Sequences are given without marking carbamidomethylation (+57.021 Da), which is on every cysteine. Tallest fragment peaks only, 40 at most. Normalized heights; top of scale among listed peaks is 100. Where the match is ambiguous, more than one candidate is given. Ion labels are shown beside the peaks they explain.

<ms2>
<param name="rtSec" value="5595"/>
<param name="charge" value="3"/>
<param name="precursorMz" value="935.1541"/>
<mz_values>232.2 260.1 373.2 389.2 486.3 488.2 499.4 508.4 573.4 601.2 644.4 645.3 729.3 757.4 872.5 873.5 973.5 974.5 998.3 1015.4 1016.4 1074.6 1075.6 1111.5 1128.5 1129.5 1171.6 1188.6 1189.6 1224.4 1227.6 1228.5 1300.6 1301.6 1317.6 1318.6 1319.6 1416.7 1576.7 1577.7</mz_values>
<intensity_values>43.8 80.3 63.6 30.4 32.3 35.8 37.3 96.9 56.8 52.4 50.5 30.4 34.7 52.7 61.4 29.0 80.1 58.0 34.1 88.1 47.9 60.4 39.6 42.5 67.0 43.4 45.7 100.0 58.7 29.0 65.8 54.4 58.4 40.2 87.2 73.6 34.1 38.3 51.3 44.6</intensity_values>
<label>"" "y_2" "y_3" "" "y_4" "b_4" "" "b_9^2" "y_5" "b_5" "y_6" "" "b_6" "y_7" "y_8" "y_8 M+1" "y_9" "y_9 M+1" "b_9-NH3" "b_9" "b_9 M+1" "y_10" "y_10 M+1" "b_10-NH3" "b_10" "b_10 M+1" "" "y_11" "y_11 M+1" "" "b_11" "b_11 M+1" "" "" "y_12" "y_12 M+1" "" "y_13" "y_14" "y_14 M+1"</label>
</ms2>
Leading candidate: DDKELQTNALVCVENTTDLASILIK
Confidence: very strong, 99%
PTMs: only the fixed ones; Elemental formula: C119H203N31O44S; Monoisotopic mass: 2802.4321 Da; Intensity explained: 84%; Bonds covered: 18 of 24; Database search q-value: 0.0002; Taxon: Homo sapiens; Precursor neutral mass: 2802.440 Da; Residues the ladder does not order: D1-E4, T7-A9, I24-K25

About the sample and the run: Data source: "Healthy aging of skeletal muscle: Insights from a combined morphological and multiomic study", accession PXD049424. Origin (species): Homo sapiens. Digested with trypsin. Run on Orbitrap Fusion Lumos, fragmented with HCD. Fragments were measured at unit resolution, so match them within 0.5 m/z.